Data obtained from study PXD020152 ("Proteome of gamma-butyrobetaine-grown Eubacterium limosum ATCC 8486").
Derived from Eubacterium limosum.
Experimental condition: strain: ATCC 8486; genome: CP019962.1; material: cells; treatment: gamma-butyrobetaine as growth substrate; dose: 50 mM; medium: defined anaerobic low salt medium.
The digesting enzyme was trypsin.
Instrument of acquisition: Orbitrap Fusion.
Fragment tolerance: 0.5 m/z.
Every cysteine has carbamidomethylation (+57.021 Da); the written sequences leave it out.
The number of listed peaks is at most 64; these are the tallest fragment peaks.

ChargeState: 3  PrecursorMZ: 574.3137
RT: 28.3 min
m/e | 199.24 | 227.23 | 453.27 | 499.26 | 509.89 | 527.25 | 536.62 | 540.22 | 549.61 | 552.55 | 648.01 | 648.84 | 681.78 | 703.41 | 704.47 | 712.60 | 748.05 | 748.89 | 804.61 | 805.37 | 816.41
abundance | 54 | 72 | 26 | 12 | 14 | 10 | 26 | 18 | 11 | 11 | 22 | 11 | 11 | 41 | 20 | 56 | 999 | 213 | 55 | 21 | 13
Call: LLAENQHVLDELQAK - 99%
Calculated mass: 1719.9155 Da
Share of listed intensity explained: 80%
Bond coverage: 6 of 14
Taxon: Eubacterium limosum
Precursor neutral mass: 1719.919 Da
Residues the ladder does not order: N5-V8, D10-K15
Matched peaks:
| m/z | ion |
|---|---|
| 199.24 | a2 |
| 227.23 | b2 |
| 453.27 | b8 2+ |
| 536.62 | y14 3+ |
| 648.01 | y11 2+ |
| 703.41 | y6 |
| 704.47 | y6 M+1 |
| 712.60 | y12 2+ |
| 748.05 | y13 2+ |
| 804.61 | y14 2+ |